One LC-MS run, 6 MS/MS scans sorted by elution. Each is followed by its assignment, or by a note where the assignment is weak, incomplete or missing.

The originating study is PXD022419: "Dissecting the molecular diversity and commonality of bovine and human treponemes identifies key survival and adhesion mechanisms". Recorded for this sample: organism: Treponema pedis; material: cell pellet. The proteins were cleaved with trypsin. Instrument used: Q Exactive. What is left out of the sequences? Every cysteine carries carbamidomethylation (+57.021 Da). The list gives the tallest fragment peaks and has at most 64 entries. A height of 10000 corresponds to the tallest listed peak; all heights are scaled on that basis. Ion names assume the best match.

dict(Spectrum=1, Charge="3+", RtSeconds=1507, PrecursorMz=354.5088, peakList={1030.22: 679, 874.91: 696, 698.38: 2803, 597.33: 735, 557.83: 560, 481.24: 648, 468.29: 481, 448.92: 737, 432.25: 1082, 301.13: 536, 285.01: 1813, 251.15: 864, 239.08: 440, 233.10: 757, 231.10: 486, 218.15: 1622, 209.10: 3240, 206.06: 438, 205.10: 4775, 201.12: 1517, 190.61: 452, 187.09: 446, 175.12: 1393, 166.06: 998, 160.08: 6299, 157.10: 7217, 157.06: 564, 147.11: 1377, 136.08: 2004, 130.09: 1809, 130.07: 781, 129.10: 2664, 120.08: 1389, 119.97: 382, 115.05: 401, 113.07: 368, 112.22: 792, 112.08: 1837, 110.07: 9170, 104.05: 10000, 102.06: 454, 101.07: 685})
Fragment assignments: 147.11 y1 | 218.15 y2 | 468.29 y4 | 597.33 y5 | 698.38 y6 | 233.10 b2 | 129.10 y1-H2O | 130.09 y1-NH3 | 201.12 y2-NH3 | 205.10 a2 | 209.10 HA internal | 231.10 TE internal | 251.15 IH internal | 481.24 TEIH internal | 102.06 E immonium | 104.05 M immonium | 110.07 H immonium
Likeliest peptide: MTMTEIHAK
Chance of being right: 0.95
Competing matches: -
Modified residues: none
Molecular formula: C44H76N12O14S2
Theoretical neutral mass: 1060.5045 Da
Share of listed intensity explained: 57%
Order taken from the database: M1-T2, I6-H7

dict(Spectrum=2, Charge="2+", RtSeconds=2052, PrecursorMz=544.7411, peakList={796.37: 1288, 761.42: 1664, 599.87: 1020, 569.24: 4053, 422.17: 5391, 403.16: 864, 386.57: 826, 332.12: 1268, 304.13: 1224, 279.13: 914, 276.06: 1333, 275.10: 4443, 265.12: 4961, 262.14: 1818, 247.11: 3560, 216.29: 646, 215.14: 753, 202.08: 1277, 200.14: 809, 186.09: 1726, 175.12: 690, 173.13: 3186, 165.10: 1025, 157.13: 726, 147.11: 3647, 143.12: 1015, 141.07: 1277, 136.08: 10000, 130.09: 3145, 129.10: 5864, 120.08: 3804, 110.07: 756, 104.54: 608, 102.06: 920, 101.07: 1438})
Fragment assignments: 147.11 y1 | 262.14 y2 | 422.17 y3 | 569.24 y4 | 796.37 y7 | 129.10 y1-H2O | 130.09 y1-NH3 | 275.10 b2-H2O | 332.12 b3-H2O | 403.16 b4-H2O | 102.06 a1 | 265.12 a2 | 276.06 CD internal | 120.08 F immonium | 136.08 Y immonium
Likeliest peptide: EYGAVFCDK
Chance of being right: 0.95
Competing matches: -
Modified residues: only the fixed ones
Molecular formula: C48H69N11O16S
Theoretical neutral mass: 1087.4644 Da
Share of listed intensity explained: 68%
Order taken from the database: E1-Y2, G3-V5

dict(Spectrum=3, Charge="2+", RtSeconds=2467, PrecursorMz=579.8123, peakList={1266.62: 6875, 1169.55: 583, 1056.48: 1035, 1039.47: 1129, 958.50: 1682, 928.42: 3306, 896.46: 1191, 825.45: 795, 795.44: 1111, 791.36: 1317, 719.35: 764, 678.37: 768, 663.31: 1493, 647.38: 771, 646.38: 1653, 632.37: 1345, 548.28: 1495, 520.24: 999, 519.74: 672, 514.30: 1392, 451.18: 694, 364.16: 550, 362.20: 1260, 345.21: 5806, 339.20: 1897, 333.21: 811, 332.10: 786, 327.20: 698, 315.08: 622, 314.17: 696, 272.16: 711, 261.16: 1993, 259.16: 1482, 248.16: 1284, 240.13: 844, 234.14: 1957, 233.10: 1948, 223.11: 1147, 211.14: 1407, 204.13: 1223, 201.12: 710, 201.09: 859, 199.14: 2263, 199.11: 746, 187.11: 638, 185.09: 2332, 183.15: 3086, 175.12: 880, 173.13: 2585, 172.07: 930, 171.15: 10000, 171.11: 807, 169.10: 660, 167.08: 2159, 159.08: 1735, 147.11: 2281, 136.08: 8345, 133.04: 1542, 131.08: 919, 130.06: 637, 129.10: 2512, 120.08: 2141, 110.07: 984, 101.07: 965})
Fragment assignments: 175.12 y1 | 632.37 y6 | 795.44 y7 | 958.50 y8 | 201.12 b2 | 514.30 y5-NH3 | 173.13 a2 | 136.08 Y immonium
Likeliest peptide: SIYYTALTAR
Chance of being right: 0.70
Competing matches: -

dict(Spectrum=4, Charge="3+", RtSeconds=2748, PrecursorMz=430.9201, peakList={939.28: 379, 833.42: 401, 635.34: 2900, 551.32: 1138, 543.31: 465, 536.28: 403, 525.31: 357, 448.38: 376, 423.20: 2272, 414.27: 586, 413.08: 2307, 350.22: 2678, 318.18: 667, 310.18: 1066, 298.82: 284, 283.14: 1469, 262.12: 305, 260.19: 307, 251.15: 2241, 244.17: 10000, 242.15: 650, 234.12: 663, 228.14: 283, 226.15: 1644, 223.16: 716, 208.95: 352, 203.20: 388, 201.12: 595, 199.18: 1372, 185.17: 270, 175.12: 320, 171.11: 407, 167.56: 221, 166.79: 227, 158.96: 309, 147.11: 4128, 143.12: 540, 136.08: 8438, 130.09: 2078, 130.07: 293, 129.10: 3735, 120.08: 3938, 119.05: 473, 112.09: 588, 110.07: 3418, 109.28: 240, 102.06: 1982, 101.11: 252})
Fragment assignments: 147.11 y1 | 244.17 y2 | 414.27 y4 | 543.31 y5 | 350.22 b3 | 635.34 b6 | 318.18 b6++ | 129.10 y1-H2O | 130.09 y1-NH3 | 226.15 y2-H2O | 525.31 y5-H2O | 185.17 a2 | 423.20 HIGD internal | 101.11 K immonium | 102.06 E immonium | 110.07 H immonium
Likeliest peptide: VLHIGDIEGLPK
Chance of being right: 0.95
Competing matches: -
Modified residues: none
Molecular formula: C59H99N15O17
Theoretical neutral mass: 1289.7343 Da
Share of listed intensity explained: 54%
Order taken from the database: V1-H3, I4-D6, G9-L10

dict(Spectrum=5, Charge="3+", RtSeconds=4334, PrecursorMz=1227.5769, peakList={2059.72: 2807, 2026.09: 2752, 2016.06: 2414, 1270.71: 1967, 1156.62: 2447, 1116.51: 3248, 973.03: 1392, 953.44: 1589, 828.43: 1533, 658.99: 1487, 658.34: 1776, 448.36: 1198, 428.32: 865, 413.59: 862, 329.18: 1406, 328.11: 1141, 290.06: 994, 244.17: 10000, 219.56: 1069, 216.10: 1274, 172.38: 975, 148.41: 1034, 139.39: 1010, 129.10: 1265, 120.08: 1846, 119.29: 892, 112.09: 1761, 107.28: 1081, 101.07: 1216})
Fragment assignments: 244.17 y2 | 658.34 y6 | 828.43 y8 | 1156.62 y11 | 953.44 b9 | 1116.51 b10 | 129.10 y1-H2O | 216.10 SQ internal | 328.11 PDD internal | 101.07 Q immonium | 120.08 F immonium
Likeliest peptide: DGGMIQHITYPDDFM(ox)SQQETTISQIVALADDPK
Chance of being right: 0.60
Competing matches: -

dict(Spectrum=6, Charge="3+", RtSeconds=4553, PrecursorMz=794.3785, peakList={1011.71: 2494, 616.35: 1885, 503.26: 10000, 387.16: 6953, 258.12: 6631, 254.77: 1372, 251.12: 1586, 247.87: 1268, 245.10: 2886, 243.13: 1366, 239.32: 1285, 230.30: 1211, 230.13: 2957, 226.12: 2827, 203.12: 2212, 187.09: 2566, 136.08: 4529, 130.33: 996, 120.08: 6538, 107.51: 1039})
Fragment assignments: 503.26 y4 | 616.35 y5 | 258.12 b2 | 387.16 b3 | 230.13 a2 | 226.12 PQ internal | 243.13 EI internal | 136.08 Y immonium
Likeliest peptide: AWEILAEDAPMYIM(ox)DIPQMK
Chance of being right: 0.40
Competing matches: AWEILAEDAPM(ox)YIMDIPQMK [0.20]
The peaks do not settle the modification site.